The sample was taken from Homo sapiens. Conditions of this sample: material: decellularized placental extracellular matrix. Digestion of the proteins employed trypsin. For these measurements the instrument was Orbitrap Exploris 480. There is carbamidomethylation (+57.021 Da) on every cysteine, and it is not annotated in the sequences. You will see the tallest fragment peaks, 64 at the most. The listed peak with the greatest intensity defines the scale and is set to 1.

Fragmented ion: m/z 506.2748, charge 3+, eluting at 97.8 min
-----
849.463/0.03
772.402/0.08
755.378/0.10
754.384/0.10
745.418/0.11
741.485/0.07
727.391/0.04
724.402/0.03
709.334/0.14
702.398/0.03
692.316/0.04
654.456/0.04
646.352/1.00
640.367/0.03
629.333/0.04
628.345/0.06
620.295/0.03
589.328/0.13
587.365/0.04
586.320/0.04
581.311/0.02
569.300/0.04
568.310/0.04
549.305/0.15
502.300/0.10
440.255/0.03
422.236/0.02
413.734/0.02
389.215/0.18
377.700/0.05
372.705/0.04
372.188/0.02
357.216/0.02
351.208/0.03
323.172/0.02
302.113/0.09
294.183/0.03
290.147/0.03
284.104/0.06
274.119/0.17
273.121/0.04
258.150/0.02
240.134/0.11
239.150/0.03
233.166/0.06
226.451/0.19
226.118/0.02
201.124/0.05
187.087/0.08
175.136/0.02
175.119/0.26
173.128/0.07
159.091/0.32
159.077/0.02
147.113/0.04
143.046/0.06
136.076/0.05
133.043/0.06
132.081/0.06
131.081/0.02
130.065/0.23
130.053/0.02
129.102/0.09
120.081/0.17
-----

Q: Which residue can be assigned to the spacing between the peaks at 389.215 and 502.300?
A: A difference of 113.085 is observed; it matches leucine or isoleucine (L/I), residue mass 113.084.

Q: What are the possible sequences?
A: QKTVEWVGSLVDR (prob. 99%)

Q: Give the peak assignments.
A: 646.352 y6, 159.091 imm W, 175.119 y1, 389.215 y3, 120.081 b2-H2O^2, 589.328 y5, 240.134 b2-NH3, 745.418 y7, 754.384 b6-H2O, 502.300 y4, 755.378 b6-NH3, 772.402 b6, 173.128 internal TV-CO, 628.345 y6-H2O, 201.124 internal TV, 377.700 b6-H2O^2, 629.333 y6-NH3, 568.310 b5-H2O, 586.320 b5, 569.300 b5-NH3, 273.121 y2-NH3, 290.147 y2, 239.150 b2-H2O, 440.255 b4-NH3, 372.188 y3-NH3, 357.216 internal VGSL

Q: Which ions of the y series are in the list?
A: y1, y2, y3, y4, y5, y6 and y7.

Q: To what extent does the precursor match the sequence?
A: That is an error of -1.3 ppm, since the calculated m/z is 506.2755.

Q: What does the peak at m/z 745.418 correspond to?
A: The annotation at m/z 745.418 is y7, which stands for the last 7 residues (VGSLVDR), charge 1+.